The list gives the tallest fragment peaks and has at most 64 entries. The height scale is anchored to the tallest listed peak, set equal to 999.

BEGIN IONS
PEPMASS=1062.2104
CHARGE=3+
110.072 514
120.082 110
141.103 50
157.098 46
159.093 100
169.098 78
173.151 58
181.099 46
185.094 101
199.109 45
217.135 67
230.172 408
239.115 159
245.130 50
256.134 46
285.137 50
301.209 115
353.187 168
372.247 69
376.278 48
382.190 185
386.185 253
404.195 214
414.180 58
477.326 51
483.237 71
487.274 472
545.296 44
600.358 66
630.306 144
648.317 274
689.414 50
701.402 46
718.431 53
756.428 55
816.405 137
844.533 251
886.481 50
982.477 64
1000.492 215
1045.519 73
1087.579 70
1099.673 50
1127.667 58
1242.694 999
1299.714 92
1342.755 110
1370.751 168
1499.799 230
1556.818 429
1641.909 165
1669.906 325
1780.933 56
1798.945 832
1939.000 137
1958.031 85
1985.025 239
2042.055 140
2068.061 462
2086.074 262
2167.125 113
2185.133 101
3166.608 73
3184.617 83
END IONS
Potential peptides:
* (tmt)-AADK(tmt)PWDGAEGLEWTVPSPAPFHTF (99%)
Mods: a TMT 6/10/11-plex tag on the N-terminus and a TMT 6/10/11-plex tag on K4 | Calculated monoisotopic mass: 3183.6071 Da | Explained intensity: 86% | Organism: Cupriavidus necator | Observed mass: 3183.609 Da | Order taken from the database: P5-W6, P17-S18, P19-A20, P21-F22, H23-F25
Marked peaks: 1242.694 b7 | 1798.945 b13 | 110.072 H immonium | 487.274 b3 | 2068.061 b15-H2O | 1556.818 b11 | 230.172 cleaved tag | 1669.906 b12 | 648.317 y5 | 2086.074 b15 | 386.185 y3-H2O | 844.533 b4 | 1985.025 b14 | 1499.799 b10 | 1000.492 y9 | 404.195 y3 | 382.190 int PFH | 1370.751 b9 | 1641.909 a12 | 239.115 int HT | 630.306 y5-H2O | 816.405 y7 | 301.209 b1 | 2167.125 b16-H2O | 1342.755 a9 | 120.082 F immonium | 185.094 int PS | 2185.133 b16 | 159.093 W immonium | 1299.714 b8 | 3184.617 precursor | 169.098 int PA | 483.237 int PFHT | 372.247 b2 | 217.135 int PF-CO | 982.477 y9-H2O | 1127.667 b6 | 1780.933 b13-H2O | 756.428 int DK(tmt)PW | 1099.673 a6 | 245.130 int PF | 285.137 int FH | 141.103 int PA-CO | 157.098 int PS-CO

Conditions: Organism of origin: Cupriavidus necator H16. Recorded for this sample: strain: H16; material: cells. The proteins had been digested by trypsin. These spectra were measured on Q Exactive. Peaks come from MaxQuant's processed lists, in which most multiply charged fragments are given as 1+.